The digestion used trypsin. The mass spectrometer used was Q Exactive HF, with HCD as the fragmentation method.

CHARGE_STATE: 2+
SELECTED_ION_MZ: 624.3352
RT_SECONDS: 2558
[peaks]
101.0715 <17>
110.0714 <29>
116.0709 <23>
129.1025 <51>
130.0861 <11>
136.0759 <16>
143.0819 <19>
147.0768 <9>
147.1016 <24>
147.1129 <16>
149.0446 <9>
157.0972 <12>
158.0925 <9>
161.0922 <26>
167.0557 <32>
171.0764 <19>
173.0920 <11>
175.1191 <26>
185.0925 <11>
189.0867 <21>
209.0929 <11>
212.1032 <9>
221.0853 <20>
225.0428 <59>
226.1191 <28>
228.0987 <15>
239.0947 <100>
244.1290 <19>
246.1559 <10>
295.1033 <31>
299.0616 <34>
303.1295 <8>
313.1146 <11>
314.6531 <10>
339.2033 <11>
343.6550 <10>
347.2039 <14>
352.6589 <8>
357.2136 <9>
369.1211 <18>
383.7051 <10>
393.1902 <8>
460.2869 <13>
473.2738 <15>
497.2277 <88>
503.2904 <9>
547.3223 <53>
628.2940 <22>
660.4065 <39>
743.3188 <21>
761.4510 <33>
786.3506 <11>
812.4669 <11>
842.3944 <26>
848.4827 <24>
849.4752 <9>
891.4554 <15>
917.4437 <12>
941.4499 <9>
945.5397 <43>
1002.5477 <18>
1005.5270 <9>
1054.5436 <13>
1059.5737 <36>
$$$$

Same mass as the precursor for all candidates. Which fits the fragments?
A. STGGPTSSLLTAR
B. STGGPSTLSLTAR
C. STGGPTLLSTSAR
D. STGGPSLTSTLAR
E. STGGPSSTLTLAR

Result: B, STGGPSTLSLTAR. Count of matched b and y ions: 12 for A, 14 for B, 9 for C, 12 for D and 11 for E.

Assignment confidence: very high, 99%
Peaks accounted for:
y_1-NH3 158.0925
a_2 161.0922
b_2-H2O 171.0764
y_1 175.1191
b_2 189.0867
internal GGP 212.1032
b_3-H2O 228.0987
y_2 246.1559
b_4 303.1295
y_3 347.2039
y_4 460.2869
y_9++ 473.2738
y_5 547.3223
y_6 660.4065
y_7 761.4510
y_8 848.4827
y_9 945.5397
y_10 1002.5477
y_11 1059.5737